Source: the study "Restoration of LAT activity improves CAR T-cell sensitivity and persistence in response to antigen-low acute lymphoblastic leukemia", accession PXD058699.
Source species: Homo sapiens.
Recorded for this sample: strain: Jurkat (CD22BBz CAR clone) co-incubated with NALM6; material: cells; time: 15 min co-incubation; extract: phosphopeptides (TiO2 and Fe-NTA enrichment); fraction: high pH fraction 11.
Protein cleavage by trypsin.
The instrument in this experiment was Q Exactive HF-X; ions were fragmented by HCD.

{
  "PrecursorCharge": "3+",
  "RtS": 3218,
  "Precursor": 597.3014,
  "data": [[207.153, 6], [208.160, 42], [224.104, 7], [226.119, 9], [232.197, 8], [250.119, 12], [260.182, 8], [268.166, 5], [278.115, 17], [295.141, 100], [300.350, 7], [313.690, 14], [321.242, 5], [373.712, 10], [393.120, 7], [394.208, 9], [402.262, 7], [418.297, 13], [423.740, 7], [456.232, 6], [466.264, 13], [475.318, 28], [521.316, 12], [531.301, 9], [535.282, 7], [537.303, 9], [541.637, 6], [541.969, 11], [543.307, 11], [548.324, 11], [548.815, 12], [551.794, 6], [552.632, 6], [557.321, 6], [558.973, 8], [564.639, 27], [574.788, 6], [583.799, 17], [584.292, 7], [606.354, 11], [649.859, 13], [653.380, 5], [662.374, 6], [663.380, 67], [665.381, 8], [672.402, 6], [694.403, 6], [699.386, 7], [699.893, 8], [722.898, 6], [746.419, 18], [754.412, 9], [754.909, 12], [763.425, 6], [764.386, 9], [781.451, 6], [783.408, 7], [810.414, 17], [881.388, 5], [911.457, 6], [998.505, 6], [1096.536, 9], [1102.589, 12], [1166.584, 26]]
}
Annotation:
208.160  y2 +GK[Label:2H(4)]
321.242  y3 +L
418.297  y4 +P
475.318  y5 +G
606.354  y6 +M
663.380  y7 +G
810.414  y8 +M[Oxidation]
911.457  y9 +T
456.232  y9^2+
998.505  y10 +S
1166.584  y12 +PA
583.799  y12^2+
649.859  y13^2+ +K[Label:2H(4)]
699.386  y14^2+ +V
763.425  y15^2+ +Q
541.637  y16^3+ +P
393.120  b3 +S[Phospho]PQ
746.419  y8-CH4SO
1102.589  y12-CH4SO
551.794  y12-CH4SO^2+
574.788  y12-H2O^2+
754.412  y15-H2O^2+
754.909  y15-NH3^2+
295.141  b3-H3PO4
394.208  b4-H3PO4
781.451  b8-H3PO4
564.639  parent-H3PO4^3+
226.119  internal PQ
232.197  internal VK[Label:2H(4)]
268.166  internal GPL
541.969  y16^3+ isotope
699.893  y14^2+ isotope
Candidates, best first:
  S[Phospho]PQVK[Label:2H(4)]PASTM[Oxidation]GMGPLGK[Label:2H(4)], 0.99
Precursor mass error: +3.8 ppm
Organism: Homo sapiens
Neutral mass: 1788.882 Da
Residues whose order the peaks leave open: P6-A7, G16-K17